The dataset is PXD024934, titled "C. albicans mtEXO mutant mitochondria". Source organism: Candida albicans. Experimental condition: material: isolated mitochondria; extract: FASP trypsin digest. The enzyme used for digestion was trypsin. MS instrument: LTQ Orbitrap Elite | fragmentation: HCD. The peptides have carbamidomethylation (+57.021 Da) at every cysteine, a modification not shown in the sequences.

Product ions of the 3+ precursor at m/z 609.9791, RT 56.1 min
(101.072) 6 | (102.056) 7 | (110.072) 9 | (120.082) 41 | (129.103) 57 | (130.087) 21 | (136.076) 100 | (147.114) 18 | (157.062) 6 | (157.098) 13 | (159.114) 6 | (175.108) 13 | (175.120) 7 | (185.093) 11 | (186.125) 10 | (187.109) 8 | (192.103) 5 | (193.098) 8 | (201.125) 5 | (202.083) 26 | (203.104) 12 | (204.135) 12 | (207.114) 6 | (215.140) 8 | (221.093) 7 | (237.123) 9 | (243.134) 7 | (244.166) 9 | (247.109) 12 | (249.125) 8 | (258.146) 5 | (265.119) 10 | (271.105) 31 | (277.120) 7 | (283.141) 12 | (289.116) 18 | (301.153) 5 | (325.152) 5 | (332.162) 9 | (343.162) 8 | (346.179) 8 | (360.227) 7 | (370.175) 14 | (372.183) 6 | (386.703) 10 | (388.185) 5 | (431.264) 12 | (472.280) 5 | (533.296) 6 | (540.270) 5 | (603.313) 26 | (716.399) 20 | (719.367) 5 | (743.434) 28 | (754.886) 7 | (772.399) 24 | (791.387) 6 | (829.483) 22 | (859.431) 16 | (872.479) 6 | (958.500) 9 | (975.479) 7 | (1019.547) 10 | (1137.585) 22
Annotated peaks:
102.056 Imm-E
129.103 a2
130.087 y1-NH3
136.076 Imm-Y
147.114 y1
157.098 b2
258.146 y2-H2O
301.153 internal-N(+0.98)GK
346.179 b7++
540.270 y4
719.367 y13++
754.886 y14++
1137.585 y10
Sequence: VGYAN(+0.98)GKPSISNVTYEK
Probability: 85%
Alternative assignments: none close
PTMs: deamidation on N5 | Molecular formula: C81H126N20O28 | Theoretical neutral mass: 1826.9050 Da | Precursor mass error: +5.7 ppm | Share of listed intensity explained: 32% | Bonds covered: 6 of 16 | Protein match: peptide-methionine (S)-S-oxide reductase (MXR1, Q5AD39) | Residues: 46-62 | Organism: Candida albicans